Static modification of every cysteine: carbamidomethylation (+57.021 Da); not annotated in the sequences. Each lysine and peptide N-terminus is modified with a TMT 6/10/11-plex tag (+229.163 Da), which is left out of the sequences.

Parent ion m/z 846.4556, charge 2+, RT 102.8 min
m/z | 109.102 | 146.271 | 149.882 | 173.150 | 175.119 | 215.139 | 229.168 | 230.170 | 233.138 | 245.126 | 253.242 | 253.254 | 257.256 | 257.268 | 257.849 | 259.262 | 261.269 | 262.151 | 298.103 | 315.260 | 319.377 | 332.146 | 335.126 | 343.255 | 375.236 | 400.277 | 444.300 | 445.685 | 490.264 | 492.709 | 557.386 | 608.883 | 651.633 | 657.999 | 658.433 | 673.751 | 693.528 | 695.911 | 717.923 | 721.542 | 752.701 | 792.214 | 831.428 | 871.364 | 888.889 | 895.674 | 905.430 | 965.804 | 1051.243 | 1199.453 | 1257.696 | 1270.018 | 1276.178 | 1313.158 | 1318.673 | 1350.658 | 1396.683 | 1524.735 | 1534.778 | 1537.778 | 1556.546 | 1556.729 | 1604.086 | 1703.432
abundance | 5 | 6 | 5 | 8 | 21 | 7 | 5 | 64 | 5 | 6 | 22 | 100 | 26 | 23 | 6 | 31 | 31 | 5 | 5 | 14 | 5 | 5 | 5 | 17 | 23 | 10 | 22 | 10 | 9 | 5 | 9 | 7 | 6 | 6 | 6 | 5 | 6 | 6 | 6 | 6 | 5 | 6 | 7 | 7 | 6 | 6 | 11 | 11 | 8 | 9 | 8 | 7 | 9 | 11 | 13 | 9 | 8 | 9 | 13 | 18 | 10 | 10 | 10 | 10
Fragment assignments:
- 230.170: whole tag
- 375.236: y3
- 444.300: b2
- 175.119: y1
- 343.255: b1
- 315.260: a1
- 905.430: y8
- 557.386: b3
- 490.264: y4
- 245.126: y2-17
- 658.433: b4
- 262.151: y2
Peptide: LTITETQGEDISR
Reliability: very high
Elemental formula: C68[13C]4H123N18[15N]O27 | Monoisotopic mass: 1690.8940 Da | Cleavages seen: 9 of 12 | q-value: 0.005 | Observed mass: 1690.897 Da | Order taken from the database: T6-E9

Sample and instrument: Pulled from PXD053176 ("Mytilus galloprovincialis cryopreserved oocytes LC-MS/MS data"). The sample was prepared from Mytilus galloprovincialis. Protein extraction, acetone precipitation, TCEP reduction, iodoacetamide alkylation, trypsin digestion, TMT10plex labelling, multiplexing and pre-fractionation into 8 fractions; LC-ESI-MS/MS on an LTQ Orbitrap Elite. Sample conditions: material: oocytes; multiplexed conditions: seawater control, DMSO 1.5 M, ethylene glycol 1.5 M, each cryoprotectant with flash freezing or monitored slow freezing; fraction: 2. Proteins were digested with trypsin. Instrument = LTQ Orbitrap Elite.